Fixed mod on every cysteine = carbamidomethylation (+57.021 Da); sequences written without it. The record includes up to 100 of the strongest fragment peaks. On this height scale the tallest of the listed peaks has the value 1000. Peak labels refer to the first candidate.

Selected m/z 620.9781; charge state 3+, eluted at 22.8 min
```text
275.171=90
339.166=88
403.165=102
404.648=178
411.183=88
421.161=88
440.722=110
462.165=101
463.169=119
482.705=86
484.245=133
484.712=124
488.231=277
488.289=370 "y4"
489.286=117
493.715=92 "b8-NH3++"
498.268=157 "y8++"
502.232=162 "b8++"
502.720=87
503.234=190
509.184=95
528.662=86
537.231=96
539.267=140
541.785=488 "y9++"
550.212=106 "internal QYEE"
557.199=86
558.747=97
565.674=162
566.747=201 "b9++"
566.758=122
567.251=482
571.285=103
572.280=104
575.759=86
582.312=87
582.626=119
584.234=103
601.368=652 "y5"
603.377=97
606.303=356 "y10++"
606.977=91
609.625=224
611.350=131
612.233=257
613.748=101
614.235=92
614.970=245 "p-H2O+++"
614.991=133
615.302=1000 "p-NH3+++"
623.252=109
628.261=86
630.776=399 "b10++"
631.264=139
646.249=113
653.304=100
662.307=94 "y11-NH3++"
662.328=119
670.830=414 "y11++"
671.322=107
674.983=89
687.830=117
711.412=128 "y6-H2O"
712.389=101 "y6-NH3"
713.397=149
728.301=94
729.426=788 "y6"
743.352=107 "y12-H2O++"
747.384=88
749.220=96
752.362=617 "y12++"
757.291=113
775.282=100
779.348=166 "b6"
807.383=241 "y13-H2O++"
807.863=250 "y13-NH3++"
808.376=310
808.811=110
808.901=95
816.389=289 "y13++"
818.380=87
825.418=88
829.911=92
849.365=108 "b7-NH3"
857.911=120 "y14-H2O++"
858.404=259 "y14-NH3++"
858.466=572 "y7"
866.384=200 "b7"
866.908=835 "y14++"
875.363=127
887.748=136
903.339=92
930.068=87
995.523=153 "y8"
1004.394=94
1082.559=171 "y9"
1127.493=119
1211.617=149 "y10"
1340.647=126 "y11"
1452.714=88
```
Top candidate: KTQYEESHEQIEALR (very high, 99%)
Formula: C79H125N23O29; Calculated mass: 1859.9014 Da; Error: +6.0 ppm; Share of listed intensity explained: 55%; Bonds covered: 11 of 14; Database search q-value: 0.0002; Observed mass: 1859.912 Da

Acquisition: The sample analysed here came from Adineta vaga. Conditions of this sample: material: whole animal soluble protein extract. Proteins were proteolysed with trypsin. The measurements were made on timsTOF Pro.